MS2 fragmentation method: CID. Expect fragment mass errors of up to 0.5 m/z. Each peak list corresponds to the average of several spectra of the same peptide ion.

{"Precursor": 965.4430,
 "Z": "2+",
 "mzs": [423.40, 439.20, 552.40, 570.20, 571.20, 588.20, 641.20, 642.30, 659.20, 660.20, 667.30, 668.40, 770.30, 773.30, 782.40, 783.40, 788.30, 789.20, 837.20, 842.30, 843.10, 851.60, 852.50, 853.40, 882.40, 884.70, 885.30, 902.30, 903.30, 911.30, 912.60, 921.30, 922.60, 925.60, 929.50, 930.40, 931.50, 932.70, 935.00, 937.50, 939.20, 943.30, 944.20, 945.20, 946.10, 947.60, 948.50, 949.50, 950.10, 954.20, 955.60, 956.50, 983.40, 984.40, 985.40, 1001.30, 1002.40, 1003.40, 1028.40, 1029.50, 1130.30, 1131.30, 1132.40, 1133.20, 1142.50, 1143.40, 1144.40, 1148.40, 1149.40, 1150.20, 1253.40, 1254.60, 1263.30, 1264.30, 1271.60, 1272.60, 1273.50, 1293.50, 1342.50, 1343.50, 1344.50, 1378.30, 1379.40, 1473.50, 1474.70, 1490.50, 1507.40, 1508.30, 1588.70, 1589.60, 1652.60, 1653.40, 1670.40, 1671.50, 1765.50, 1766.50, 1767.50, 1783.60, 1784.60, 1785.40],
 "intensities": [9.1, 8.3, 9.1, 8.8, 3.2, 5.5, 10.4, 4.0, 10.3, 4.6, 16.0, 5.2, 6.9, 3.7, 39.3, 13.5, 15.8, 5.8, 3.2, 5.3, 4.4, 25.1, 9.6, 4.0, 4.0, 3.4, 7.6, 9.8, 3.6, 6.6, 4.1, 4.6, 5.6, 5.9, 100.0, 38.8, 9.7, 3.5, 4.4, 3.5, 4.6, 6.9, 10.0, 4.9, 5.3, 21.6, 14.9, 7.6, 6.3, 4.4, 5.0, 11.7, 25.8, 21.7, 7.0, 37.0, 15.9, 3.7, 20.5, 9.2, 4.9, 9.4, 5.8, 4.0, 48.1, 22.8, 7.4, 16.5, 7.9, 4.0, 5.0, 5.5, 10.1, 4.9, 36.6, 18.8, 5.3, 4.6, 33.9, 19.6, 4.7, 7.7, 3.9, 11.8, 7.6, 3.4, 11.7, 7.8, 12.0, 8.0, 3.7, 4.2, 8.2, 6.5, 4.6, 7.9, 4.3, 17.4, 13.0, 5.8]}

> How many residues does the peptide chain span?
Peptide length = 16 residues.

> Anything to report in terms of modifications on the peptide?
None to report.

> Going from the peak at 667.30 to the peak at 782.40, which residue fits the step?
A difference of 115.10 is observed; it matches aspartate (D), residue mass 115.03.

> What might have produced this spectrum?
EVLDMAENVFDDEYLK
How sure: firm
Alternatives: nothing close

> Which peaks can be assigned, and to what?
929.50 y7; 1142.50 y9; 782.40 y6; 930.40 y7 isotope; 1001.30 b9; 1271.60 y10; 1342.50 y11; 983.40 b9-H2O; 851.60 y14++; 1143.40 y9 isotope; 1028.40 y8; 1343.50 y11 isotope; 1272.60 y10 isotope; 1783.60 b15; 1148.40 b10; 667.30 y5; 1002.40 b9 isotope; 788.30 b7; 783.40 y6 isotope; 1784.60 b15 isotope; 1588.70 y13; 1473.50 y12; 956.50 precursor-H2O++; 1507.40 b13; 641.20 b6-H2O; 659.20 b6; 1263.30 b11; 902.30 b8; 1029.50 y8 isotope; 423.40 y3; 552.40 y4; 570.20 b5-H2O; 439.20 b4-H2O; 1670.40 b14; 1589.60 y13 isotope; 1149.40 b10 isotope; 1508.30 b13 isotope; 885.30 b8-NH3; 1474.70 y12 isotope; 770.30 b7-H2O; 911.30 y7-H2O; 1671.50 b14 isotope; 789.20 b7 isotope; 588.20 b5; 1254.60 y10-NH3; 668.40 y5 isotope; 1264.30 b11 isotope; 660.20 b6 isotope; 642.30 b6-H2O isotope; 1652.60 b14-H2O; 903.30 b8 isotope; 1490.50 b13-NH3; 571.20 b5-H2O isotope